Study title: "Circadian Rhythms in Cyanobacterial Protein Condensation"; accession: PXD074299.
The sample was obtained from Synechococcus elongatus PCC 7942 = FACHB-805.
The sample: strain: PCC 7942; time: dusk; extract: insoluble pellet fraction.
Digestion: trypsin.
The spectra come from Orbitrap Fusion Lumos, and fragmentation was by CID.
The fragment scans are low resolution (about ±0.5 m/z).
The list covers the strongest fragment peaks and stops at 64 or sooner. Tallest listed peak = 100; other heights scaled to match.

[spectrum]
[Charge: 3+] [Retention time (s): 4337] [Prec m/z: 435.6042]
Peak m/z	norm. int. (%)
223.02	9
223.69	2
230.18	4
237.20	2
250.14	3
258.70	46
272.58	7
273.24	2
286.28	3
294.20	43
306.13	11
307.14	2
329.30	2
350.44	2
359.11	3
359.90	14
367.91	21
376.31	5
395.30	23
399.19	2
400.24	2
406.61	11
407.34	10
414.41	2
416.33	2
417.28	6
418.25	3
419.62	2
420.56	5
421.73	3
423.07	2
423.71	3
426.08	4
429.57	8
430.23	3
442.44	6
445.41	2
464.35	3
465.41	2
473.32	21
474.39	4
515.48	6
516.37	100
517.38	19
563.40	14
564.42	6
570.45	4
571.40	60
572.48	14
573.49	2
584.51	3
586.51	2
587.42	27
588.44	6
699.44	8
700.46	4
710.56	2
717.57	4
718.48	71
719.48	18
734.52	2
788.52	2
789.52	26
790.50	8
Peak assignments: {"y1+ +K(+229.16)": 376.31, "y2+ +P": 473.32, "y3+ +L": 586.51, "y3++": 294.20, "prec-H2O+++": 429.57, "y2+ M+1": 474.39}
First choice: (+42.01)-SMK(+229.16)TLPK(+229.16)
Confidence: likely
Precursor neutral mass: 1303.791 Da